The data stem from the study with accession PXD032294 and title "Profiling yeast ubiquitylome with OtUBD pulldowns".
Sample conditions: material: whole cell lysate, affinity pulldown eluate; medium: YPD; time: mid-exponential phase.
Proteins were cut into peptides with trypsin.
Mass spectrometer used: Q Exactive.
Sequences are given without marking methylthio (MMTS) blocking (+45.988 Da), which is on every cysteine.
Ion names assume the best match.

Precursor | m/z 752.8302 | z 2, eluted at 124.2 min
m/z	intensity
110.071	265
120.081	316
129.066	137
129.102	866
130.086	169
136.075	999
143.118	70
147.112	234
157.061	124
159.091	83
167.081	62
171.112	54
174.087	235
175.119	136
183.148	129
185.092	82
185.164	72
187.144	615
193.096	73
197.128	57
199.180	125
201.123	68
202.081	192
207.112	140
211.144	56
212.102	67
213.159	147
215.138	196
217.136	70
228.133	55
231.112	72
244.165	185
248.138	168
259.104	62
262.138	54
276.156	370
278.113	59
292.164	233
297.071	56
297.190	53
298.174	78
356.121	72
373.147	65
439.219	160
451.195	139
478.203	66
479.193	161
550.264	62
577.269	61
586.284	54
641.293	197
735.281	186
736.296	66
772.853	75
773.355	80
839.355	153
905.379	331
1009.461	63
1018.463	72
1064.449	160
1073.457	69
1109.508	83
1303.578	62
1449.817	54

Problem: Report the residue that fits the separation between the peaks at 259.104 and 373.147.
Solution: The separation is 114.043, consistent with asparagine (N) at residue mass 114.043.

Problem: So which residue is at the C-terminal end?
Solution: E = glutamate.

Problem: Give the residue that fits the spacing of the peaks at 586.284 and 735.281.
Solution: A gap of 148.997 fits cysteine (C) with methylthio (MMTS) blocking, residue mass 148.997.

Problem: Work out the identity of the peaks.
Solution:
276.156	y2
439.219	y3
586.284	y4
735.281	y5
905.379	y7
1018.463	y8
1303.578	y11
202.081	b2
259.104	b3
373.147	b4
356.121	b4-NH3
174.087	a2
231.112	a3
120.081	imm F
136.075	imm Y

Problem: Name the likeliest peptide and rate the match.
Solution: NSGNNLGICFYKE
Est. probability: 99%

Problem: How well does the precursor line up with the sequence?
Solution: A theoretical m/z of 752.8316 puts the error at -1.9 ppm.

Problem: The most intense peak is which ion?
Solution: The peak at m/z 136.075 belongs to imm Y, i.e. the immonium ion of tyrosine.